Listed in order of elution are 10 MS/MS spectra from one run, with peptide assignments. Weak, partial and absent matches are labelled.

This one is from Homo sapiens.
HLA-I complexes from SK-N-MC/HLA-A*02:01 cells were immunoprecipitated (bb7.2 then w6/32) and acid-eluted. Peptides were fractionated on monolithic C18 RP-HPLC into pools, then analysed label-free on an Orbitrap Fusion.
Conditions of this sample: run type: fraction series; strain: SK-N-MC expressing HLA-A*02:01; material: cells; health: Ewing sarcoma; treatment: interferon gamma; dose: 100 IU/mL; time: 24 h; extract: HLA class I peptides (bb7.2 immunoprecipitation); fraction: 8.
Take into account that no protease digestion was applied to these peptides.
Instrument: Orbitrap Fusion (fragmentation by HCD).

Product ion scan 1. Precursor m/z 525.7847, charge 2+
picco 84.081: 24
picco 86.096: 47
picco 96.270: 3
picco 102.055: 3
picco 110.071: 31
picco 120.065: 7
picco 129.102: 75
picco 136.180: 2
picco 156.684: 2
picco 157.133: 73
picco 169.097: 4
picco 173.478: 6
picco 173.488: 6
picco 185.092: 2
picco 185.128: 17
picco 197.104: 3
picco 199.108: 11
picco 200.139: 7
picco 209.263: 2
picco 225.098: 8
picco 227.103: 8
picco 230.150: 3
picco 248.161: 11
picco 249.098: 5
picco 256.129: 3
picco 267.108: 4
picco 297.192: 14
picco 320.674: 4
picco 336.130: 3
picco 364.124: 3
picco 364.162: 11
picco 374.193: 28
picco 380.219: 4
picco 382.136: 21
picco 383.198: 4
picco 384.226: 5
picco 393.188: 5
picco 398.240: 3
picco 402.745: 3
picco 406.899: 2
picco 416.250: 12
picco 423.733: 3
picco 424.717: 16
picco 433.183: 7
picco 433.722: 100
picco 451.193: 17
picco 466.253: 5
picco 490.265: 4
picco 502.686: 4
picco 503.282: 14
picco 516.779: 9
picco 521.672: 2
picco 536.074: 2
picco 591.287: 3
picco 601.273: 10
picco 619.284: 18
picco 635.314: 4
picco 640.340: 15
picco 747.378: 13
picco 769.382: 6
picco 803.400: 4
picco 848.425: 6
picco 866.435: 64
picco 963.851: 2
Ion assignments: 120.065 = y1 +T | 248.161 = y2 +K | 416.250 = y4 +PA | 503.282 = y5 +S | 640.340 = y6 +H | 320.674 = y6²⁺ | 769.382 = y7 +E | 866.435 = y8 +P | 433.722 = y8²⁺ | 490.265 = y9²⁺ +L | 185.128 = b2 +AL | 635.314 = b6 | 803.400 = b8 +PA | 466.253 = b9²⁺ +K | 102.055 = y1-H2O | 230.150 = y2-H2O | 398.240 = y4-H2O | 848.425 = y8-H2O | 424.717 = y8-H2O²⁺ | 157.133 = a2 | 516.779 = p-H2O²⁺ | 169.097 = internal-PA | 185.092 = internal-SP | 197.104 = internal-HS-CO | 199.108 = internal-PE-CO | 200.139 = internal-AK | 225.098 = internal-HS | 227.103 = internal-PE | 249.098 = internal-EH-H2O | 256.129 = internal-SPA | 267.108 = internal-EH | 297.192 = internal-PAK | 364.162 = internal-PEH | 384.226 = internal-SPAK | 393.188 = internal-HSPA | 451.193 = internal-PEHS | 619.284 = internal-PEHSPA | 84.081 = immonium K-NH3 | 86.096 = immonium L/I | 110.071 = immonium H
Sequence: ALPEHSPAKT
How sure: 99%
Runners-up: none close
Cleavages seen: 8 of 9
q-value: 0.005
Observed mass: 1049.555 Da

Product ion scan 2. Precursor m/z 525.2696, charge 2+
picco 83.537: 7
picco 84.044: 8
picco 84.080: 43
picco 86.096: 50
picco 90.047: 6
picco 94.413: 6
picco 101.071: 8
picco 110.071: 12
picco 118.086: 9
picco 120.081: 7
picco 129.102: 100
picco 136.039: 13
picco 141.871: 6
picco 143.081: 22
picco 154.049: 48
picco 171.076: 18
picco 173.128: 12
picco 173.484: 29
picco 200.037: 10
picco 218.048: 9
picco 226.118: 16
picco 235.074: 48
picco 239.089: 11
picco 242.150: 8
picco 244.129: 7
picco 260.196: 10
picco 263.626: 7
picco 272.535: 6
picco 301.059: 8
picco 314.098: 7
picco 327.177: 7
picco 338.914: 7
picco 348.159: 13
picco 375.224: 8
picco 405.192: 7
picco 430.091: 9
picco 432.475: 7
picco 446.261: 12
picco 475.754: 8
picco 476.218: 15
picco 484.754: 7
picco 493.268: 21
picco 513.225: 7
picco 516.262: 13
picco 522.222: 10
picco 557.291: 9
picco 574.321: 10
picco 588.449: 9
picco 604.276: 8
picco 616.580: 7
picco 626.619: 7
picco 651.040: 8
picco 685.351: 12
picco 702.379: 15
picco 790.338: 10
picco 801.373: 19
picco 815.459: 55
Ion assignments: 260.196 = y2 +KL | 375.224 = y3 +D | 446.261 = y4 +A | 574.321 = y5 +Q | 702.379 = y6 +Q | 815.459 = y7 +L | 235.074 = b2 +SM(ox) | 348.159 = b3 +L | 476.218 = b4 +Q | 604.276 = b5 +Q | 790.338 = b7 +AD | 557.291 = y5-NH3 | 685.351 = y6-NH3 | 171.076 = b2-CH4SO | 493.268 = p-CH4SO²⁺ | 516.262 = p-H2O²⁺ | 84.044 = immonium Q-NH3 | 84.080 = immonium K-NH3 | 86.096 = immonium L/I | 101.071 = immonium Q
Sequence: SM(ox)LQQADKL
How sure: 99%
Runners-up: none close
Cleavages seen: 6 of 8
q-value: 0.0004
Observed mass: 1048.525 Da

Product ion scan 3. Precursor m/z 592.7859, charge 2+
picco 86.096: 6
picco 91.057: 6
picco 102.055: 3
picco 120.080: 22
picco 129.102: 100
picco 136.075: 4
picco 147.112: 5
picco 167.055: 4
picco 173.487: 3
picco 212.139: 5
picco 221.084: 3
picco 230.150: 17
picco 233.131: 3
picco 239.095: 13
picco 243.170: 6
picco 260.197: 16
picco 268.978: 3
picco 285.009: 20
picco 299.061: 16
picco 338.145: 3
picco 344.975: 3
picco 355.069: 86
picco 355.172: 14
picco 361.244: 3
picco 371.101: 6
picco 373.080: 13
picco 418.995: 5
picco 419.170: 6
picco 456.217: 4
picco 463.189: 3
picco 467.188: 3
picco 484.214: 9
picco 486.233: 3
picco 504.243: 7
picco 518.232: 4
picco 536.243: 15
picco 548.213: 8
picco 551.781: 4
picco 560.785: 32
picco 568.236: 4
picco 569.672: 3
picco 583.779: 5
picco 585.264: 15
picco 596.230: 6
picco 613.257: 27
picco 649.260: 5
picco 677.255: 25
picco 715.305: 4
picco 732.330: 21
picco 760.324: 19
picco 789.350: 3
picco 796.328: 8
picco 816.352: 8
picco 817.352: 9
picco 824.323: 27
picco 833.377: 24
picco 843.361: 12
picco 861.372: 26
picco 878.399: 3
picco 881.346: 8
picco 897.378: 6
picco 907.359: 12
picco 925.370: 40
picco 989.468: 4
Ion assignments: 260.197 = y2 +KI | 361.244 = y3 +T | 419.170 = b3 +RM(ox)D | 548.213 = b4 +E | 677.255 = b5 +E | 824.323 = b6 +F | 925.370 = b7 +T | 463.189 = b7²⁺ | 243.170 = y2-NH3 | 355.172 = b3-CH4SO | 484.214 = b4-CH4SO | 613.257 = b5-CH4SO | 760.324 = b6-CH4SO | 861.372 = b7-CH4SO | 907.359 = b7-H2O | 989.468 = b8-CH4SO | 518.232 = b8-H2O²⁺ | 649.260 = a5 | 796.328 = a6 | 897.378 = a7 | 560.785 = p-CH4SO²⁺ | 583.779 = p-H2O²⁺ | 86.096 = immonium L/I | 102.055 = immonium E | 120.080 = immonium F
Sequence: RM(ox)DEEFTKI
How sure: 99%
Runners-up: none close
Cleavages seen: 5 of 8
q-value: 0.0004
Observed mass: 1183.557 Da

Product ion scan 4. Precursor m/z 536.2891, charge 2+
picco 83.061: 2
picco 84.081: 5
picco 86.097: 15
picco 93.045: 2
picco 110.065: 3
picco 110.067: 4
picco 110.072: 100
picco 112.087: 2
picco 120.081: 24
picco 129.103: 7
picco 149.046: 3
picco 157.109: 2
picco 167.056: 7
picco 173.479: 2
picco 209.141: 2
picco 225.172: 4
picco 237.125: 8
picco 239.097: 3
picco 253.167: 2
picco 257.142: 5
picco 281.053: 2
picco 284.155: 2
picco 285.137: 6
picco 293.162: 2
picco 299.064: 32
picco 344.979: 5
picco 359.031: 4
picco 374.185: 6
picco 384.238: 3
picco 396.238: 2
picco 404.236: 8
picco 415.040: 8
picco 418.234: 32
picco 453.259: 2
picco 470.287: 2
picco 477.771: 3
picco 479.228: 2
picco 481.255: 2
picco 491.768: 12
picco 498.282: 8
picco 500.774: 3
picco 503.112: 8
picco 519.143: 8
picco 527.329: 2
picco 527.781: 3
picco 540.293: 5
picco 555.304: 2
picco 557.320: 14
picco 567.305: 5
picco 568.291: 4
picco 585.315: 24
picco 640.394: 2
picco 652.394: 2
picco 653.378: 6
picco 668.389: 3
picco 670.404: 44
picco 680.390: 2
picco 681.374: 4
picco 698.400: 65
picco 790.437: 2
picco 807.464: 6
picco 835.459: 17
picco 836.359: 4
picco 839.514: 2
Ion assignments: 237.125 = y2 +FA | 374.185 = y3 +H | 384.238 = b3 +RLN | 498.282 = b4 +N | 585.315 = b5 +S | 293.162 = b5²⁺ | 698.400 = b6 +L | 835.459 = b7 +H | 418.234 = b7²⁺ | 491.768 = b8²⁺ +F | 253.167 = b2-NH3 | 481.255 = b4-NH3 | 567.305 = b5-H2O | 568.291 = b5-NH3 | 284.155 = b5-H2O²⁺ | 680.390 = b6-H2O | 681.374 = b6-NH3 | 470.287 = a4 | 557.320 = a5 | 670.404 = a6 | 807.464 = a7 | 527.781 = p-NH3²⁺ | 257.142 = internal-HF-CO | 285.137 = internal-HF | 86.097 = immonium L/I | 110.072 = immonium H | 112.087 = immonium R-NH3 | 120.081 = immonium F
Sequence: RLNNSLHFA
How sure: 99%
Runners-up: none close
Cleavages seen: 6 of 8
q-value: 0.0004
Observed mass: 1070.564 Da

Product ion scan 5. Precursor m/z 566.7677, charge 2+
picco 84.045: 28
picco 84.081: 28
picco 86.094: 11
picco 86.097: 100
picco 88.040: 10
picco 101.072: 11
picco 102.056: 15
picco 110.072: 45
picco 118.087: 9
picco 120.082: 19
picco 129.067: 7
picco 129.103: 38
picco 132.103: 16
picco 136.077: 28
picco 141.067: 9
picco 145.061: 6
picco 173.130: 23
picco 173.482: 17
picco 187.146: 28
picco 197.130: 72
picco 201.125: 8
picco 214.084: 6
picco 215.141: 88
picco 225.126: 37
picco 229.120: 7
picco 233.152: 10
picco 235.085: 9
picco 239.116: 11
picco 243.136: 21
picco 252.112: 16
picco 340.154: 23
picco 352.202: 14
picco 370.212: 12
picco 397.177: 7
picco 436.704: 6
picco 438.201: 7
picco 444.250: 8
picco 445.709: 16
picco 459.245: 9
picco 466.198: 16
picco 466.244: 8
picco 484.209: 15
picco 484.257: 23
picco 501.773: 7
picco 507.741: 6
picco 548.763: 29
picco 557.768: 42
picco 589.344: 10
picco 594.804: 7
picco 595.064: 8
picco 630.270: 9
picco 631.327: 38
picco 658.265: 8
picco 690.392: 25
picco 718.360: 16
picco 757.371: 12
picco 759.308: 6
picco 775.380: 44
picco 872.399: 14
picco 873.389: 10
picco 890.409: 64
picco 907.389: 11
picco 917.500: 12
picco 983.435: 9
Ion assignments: 132.103 = y1 +L | 233.152 = y2 +T | 370.212 = y3 +H | 484.257 = y4 +N | 631.327 = y5 +F | 718.360 = y6 +S | 775.380 = y7 +G | 890.409 = y8 +D | 445.709 = y8²⁺ | 243.136 = b2 +EL | 352.202 = y3-H2O | 466.244 = y4-H2O | 757.371 = y7-H2O | 872.399 = y8-H2O | 873.389 = y8-NH3 | 436.704 = y8-H2O²⁺ | 225.126 = b2-H2O | 340.154 = b3-H2O | 397.177 = b4-H2O | 484.209 = b5-H2O | 983.435 = b9-H2O | 102.056 = a1 | 215.141 = a2 | 557.768 = p-H2O²⁺ | 145.061 = internal-GS | 201.125 = internal-LD-CO | 229.120 = internal-LD | 239.116 = internal-HT | 252.112 = internal-NH | 84.045 = immonium E-H2O | 86.097 = immonium L/I | 88.040 = immonium D | 110.072 = immonium H | 120.082 = immonium F
Sequence: ELDGSFNHTL
How sure: 99%
Runners-up: none close
Cleavages seen: 8 of 9
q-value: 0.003
Observed mass: 1131.521 Da

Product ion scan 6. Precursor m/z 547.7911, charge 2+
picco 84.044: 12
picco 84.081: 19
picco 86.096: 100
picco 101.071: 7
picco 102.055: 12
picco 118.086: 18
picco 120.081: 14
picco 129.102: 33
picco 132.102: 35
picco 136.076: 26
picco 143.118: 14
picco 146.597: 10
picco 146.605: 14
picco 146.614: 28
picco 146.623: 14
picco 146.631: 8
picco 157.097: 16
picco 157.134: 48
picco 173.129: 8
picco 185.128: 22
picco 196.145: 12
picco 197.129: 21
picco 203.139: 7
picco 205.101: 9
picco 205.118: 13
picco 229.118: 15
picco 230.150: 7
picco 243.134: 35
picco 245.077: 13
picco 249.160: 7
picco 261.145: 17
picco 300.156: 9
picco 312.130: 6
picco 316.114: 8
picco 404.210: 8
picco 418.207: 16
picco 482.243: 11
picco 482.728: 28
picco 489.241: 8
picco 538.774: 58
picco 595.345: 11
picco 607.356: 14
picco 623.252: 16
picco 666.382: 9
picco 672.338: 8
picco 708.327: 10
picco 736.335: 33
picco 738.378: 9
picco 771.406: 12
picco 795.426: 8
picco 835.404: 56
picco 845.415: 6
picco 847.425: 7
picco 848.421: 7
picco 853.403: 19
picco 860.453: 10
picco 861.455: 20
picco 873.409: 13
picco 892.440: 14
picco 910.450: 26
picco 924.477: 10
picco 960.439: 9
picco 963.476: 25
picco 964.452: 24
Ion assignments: 132.102 = y1 +L | 203.139 = y2 +A | 595.345 = y5 +TKY | 666.382 = y6 +A | 795.426 = y7 +E | 910.450 = y8 +D | 185.128 = b2 +AL | 300.156 = b3 +D | 892.440 = b8 | 963.476 = b9 +A | 482.243 = b9²⁺ | 157.134 = a2 | 316.114 = internal-DEA | 84.044 = immonium E-H2O | 84.081 = immonium K-NH3 | 86.096 = immonium L/I | 102.055 = immonium E | 136.076 = immonium Y
Sequence: ALDEATKYAL
How sure: 99%
Runners-up: none close
Cleavages seen: 6 of 9
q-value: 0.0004
Observed mass: 1093.568 Da

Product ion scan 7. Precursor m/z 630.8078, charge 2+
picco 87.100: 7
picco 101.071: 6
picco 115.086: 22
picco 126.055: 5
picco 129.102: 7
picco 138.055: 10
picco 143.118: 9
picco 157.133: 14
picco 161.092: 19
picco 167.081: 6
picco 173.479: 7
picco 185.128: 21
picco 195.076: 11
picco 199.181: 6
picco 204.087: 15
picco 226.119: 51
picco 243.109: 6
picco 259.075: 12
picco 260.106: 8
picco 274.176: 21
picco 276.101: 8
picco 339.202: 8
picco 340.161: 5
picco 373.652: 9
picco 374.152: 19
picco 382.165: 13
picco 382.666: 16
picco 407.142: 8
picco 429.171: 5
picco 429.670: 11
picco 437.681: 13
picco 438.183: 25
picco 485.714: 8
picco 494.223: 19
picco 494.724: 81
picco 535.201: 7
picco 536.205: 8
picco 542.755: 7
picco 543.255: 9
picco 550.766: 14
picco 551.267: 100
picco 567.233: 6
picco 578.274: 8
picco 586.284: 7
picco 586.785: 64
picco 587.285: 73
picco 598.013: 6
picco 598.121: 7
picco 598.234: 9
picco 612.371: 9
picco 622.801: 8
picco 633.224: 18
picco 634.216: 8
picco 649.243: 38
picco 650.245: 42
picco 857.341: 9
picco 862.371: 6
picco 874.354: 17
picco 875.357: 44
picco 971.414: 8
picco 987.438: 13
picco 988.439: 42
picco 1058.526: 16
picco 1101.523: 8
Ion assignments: 161.092 = y2 +AA | 274.176 = y3 +L | 612.371 = y6 +PQI | 276.101 = b2 +QM(ox) | 407.142 = b3 +M | 535.201 = b4 +Q | 649.243 = b5 +N | 874.354 = b7 +PQ | 987.438 = b8 +I | 259.075 = b2-NH3 | 101.071 = a1
Sequence: QM(ox)MQNPQILAA
How sure: 80%
Runners-up: QMM(ox)QNPQILAA (10%)
Observed mass: 1259.601 Da

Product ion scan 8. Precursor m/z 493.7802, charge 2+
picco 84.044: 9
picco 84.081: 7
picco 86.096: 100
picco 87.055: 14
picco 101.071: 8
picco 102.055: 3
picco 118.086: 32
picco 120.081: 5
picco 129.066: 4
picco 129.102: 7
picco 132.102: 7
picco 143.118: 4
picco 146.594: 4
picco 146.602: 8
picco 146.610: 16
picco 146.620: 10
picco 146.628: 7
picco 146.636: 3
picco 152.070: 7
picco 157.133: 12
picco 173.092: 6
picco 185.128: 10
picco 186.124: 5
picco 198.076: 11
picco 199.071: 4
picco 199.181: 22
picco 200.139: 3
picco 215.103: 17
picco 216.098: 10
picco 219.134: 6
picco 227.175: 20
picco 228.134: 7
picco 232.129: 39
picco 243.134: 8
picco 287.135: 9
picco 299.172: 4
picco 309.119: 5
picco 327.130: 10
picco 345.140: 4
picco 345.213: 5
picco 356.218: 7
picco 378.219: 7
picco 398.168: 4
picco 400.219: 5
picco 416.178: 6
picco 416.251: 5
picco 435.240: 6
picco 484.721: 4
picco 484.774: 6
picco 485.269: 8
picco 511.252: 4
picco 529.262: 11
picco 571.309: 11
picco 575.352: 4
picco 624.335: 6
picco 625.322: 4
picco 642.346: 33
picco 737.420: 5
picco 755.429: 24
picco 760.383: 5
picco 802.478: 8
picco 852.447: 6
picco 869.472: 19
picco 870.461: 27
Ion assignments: 118.086 = y1 +V | 232.129 = y2 +N | 345.213 = y3 +L | 416.251 = y4 +A | 760.383 = y7 +ESQ | 227.175 = b2 +IL | 356.218 = b3 +E | 571.309 = b5 +SQ | 642.346 = b6 +A | 755.429 = b7 +L | 869.472 = b8 +N | 215.103 = y2-NH3 | 624.335 = b6-H2O | 625.322 = b6-NH3 | 737.420 = b7-H2O | 852.447 = b8-NH3 | 199.181 = a2 | 484.774 = p-H2O²⁺ | 485.269 = p-NH3²⁺ | 157.133 = internal-AL-CO | 185.128 = internal-AL | 200.139 = internal-LN-CO | 216.098 = internal-SQ | 228.134 = internal-LN | 243.134 = internal-LE | 287.135 = internal-SQA | 299.172 = internal-ALN | 327.130 = internal-ESQ-H2O | 345.140 = internal-ESQ | 400.219 = internal-SQAL | 416.178 = internal-ESQA | 84.044 = immonium E-H2O | 86.096 = immonium L/I | 87.055 = immonium N | 101.071 = immonium Q | 102.055 = immonium E
Sequence: ILESQALNV
How sure: 99%
Runners-up: none close
Cleavages seen: 6 of 8
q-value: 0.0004
Observed mass: 985.546 Da

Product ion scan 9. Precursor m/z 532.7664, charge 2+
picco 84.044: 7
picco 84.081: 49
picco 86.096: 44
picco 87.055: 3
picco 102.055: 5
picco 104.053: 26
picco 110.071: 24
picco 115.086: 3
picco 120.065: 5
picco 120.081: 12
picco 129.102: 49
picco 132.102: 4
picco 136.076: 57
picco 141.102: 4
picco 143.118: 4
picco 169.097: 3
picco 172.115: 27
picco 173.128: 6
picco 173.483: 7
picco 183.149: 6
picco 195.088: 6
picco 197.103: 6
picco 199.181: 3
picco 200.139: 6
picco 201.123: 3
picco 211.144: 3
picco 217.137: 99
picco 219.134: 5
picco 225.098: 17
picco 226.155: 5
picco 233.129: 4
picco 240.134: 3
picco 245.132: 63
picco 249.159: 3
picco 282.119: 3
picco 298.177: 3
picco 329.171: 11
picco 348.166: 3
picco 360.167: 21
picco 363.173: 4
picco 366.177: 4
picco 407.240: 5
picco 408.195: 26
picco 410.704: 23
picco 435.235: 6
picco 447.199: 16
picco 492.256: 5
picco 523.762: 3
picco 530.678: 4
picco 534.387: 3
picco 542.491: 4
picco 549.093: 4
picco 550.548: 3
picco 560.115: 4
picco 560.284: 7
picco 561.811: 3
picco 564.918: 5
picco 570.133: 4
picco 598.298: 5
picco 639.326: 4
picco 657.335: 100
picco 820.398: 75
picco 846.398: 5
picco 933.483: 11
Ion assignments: 360.167 = y3 +HGF | 447.199 = y4 +S | 560.284 = y5 +L | 657.335 = y6 +P | 329.171 = y6²⁺ | 820.398 = y7 +Y | 410.704 = y7²⁺ | 933.483 = y8 +L | 245.132 = b2 +ML | 408.195 = b3 +Y | 639.326 = y6-H2O | 217.137 = a2 | 523.762 = p-H2O²⁺ | 173.128 = internal-LS-CO | 183.149 = internal-PL-CO | 195.088 = internal-HG | 197.103 = internal-SH-CO | 201.123 = internal-LS | 211.144 = internal-PL | 225.098 = internal-SH | 282.119 = internal-SHG | 298.177 = internal-PLS | 435.235 = internal-PLSH | 492.256 = internal-PLSHG | 86.096 = immonium L/I | 104.053 = immonium M | 110.071 = immonium H | 120.081 = immonium F | 136.076 = immonium Y
Sequence: MLYPLSHGF
How sure: 99%
Runners-up: none close
Cleavages seen: 6 of 8
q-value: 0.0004
Observed mass: 1063.518 Da

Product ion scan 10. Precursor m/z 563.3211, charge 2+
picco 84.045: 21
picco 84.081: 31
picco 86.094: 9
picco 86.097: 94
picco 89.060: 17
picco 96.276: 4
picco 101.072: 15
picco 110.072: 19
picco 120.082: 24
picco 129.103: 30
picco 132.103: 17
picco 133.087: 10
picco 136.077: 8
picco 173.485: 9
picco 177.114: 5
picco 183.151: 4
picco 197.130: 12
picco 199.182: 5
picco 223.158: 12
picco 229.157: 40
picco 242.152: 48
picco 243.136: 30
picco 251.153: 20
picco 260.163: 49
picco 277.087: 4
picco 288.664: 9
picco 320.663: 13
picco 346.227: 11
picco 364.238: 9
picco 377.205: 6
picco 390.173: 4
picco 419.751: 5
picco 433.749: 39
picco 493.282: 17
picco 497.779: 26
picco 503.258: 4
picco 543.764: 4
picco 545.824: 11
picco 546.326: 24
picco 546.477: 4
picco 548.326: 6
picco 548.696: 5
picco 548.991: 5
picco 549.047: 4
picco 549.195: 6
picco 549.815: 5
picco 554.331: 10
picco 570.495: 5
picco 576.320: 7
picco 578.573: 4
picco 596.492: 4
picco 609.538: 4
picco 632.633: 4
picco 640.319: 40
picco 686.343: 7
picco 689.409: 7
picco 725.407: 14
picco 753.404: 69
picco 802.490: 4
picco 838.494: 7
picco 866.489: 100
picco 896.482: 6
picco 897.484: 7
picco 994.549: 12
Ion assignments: 132.103 = y1 +L | 260.163 = y2 +Q | 251.153 = b2 +HL | 364.238 = b3 +L | 493.282 = b4 +E | 640.319 = b5 +M(ox) | 320.663 = b5²⁺ | 753.404 = b6 +L | 377.205 = b6²⁺ | 866.489 = b7 +I | 433.749 = b7²⁺ | 994.549 = b8 +Q | 497.779 = b8²⁺ | 242.152 = y2-H2O | 243.136 = y2-NH3 | 346.227 = b3-H2O | 576.320 = b5-CH4SO | 689.409 = b6-CH4SO | 802.490 = b7-CH4SO | 223.158 = a2 | 725.407 = a6 | 838.494 = a7 | 277.087 = internal-EM(ox) | 390.173 = internal-LEM(ox) | 503.258 = internal-LLEM(ox) | 84.045 = immonium E-H2O | 86.097 = immonium L/I | 101.072 = immonium Q | 110.072 = immonium H
Sequence: HLLEM(ox)LIQL
How sure: 99%
Runners-up: none close
Cleavages seen: 7 of 8
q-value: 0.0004
Observed mass: 1124.628 Da